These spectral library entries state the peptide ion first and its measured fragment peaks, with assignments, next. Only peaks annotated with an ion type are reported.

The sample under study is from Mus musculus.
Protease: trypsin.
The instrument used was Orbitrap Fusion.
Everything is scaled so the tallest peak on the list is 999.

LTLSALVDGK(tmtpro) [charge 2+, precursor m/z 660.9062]
159.0766 -> 100 [internal-SA]
183.1134 -> 96 [internal-LS-H2O]
185.1288 -> 56 [internal-AL]
185.1655 -> 92 [internal-LV-CO]
187.1445 -> 316 [a2+]
197.1288 -> 238 [b2-H2O+]
201.1241 -> 94 [internal-LS]
213.1605 -> 57 [internal-LV]
215.1396 -> 307 [b2+]
254.1508 -> 355 [internal-LSA-H2O]
272.1615 -> 224 [internal-LSA]
284.1616 -> 220 [internal-TLS-H2O]
302.1717 -> 115 [internal-TLS]
305.2155 -> 144 [whole tag]
310.2134 -> 222 [b3-H2O+]
328.1880 -> 50 [internal-LVD]
373.2094 -> 146 [internal-TLSA]
397.2461 -> 86 [b4-H2O+]
415.2562 -> 57 [b4+]
451.3220 -> 164 [y1+]
468.2828 -> 288 [b5-H2O+]
486.2938 -> 96 [b5+]
508.3432 -> 999 [y2+]
605.3607 -> 79 [y3-H2O+]
623.3708 -> 927 [y3+]
722.4391 -> 536 [y4+]
835.5240 -> 317 [y5+]
906.5584 -> 111 [y6+]
Reliability: very high

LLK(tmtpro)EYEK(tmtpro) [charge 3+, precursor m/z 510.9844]
136.0760 -> 611 [Y immonium]
199.1810 -> 999 [a2+]
227.1761 -> 192 [b2+]
265.1191 -> 171 [internal-EY-CO]
275.1034 -> 54 [internal-EY-H2O]
281.6802 -> 40 [y2-H2O++]
293.1143 -> 83 [internal-EY]
305.2154 -> 900 [whole tag]
321.2386 -> 32 [b3-H2O++]
330.2422 -> 56 [b3++]
451.3213 -> 770 [y1+]
546.3949 -> 238 [internal-LK(tmtpro)]
562.3534 -> 588 [y2-H2O+]
580.3640 -> 760 [y2+]
643.8864 -> 42 [y5-H2O++]
652.8909 -> 174 [y5++]
659.4791 -> 160 [b3+]
675.4374 -> 243 [internal-LK(tmtpro)E]
725.4167 -> 102 [y3-H2O+]
743.4271 -> 347 [y3+]
788.5205 -> 99 [b4+]
838.5031 -> 47 [internal-LK(tmtpro)EY]
854.4590 -> 140 [y4-H2O+]
872.4702 -> 136 [y4+]
Reliability: very high

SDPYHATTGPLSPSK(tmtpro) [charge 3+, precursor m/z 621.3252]
110.0715 -> 187 [H immonium]
157.0974 -> 163 [internal-SP-CO]
185.0927 -> 126 [internal-SP]
203.0669 -> 74 [b2+]
209.1036 -> 137 [internal-HA]
305.2148 -> 64 [whole tag]
318.2067 -> 331 [y3++]
352.7179 -> 62 [y4-H2O++]
398.1835 -> 82 [internal-PYH]
451.3212 -> 421 [y1+]
469.2225 -> 107 [internal-PYHA]
538.3538 -> 999 [y2+]
572.2471 -> 96 [a5+]
600.2433 -> 164 [b5+]
635.4067 -> 700 [y3+]
671.2798 -> 212 [b6+]
722.4377 -> 210 [y4+]
773.4184 -> 244 [y12-NH3++]
912.3870 -> 150 [b9-H2O+]
930.3987 -> 215 [b9+]
Reliability: very high

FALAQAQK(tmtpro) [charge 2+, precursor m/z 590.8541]
120.0812 -> 355 [F immonium]
157.1340 -> 147 [internal-AL-CO]
172.1085 -> 45 [internal-AQ-CO]
185.1291 -> 215 [internal-AL]
191.1185 -> 456 [a2+]
200.1036 -> 274 [internal-AQ]
219.1136 -> 999 [b2+]
256.1664 -> 75 [internal-ALA]
271.1414 -> 83 [internal-AQA]
305.2155 -> 117 [whole tag]
313.1879 -> 66 [internal-LAQ]
314.1868 -> 21 [b3-H2O+]
332.1981 -> 385 [b3+]
375.2409 -> 34 [a4+]
384.2258 -> 23 [internal-ALAQ]
403.2361 -> 83 [b4+]
434.2956 -> 18 [y1-NH3+]
451.3215 -> 709 [y1+]
531.2977 -> 22 [b5+]
561.3693 -> 56 [y2-H2O+]
562.3536 -> 267 [y2-NH3+]
579.3802 -> 449 [y2+]
632.4039 -> 20 [y3-H2O+]
633.3909 -> 32 [y3-NH3+]
650.4173 -> 593 [y3+]
760.4658 -> 42 [y4-H2O+]
761.4494 -> 201 [y4-NH3+]
778.4756 -> 136 [y4+]
849.5132 -> 116 [y5+]
Reliability: very high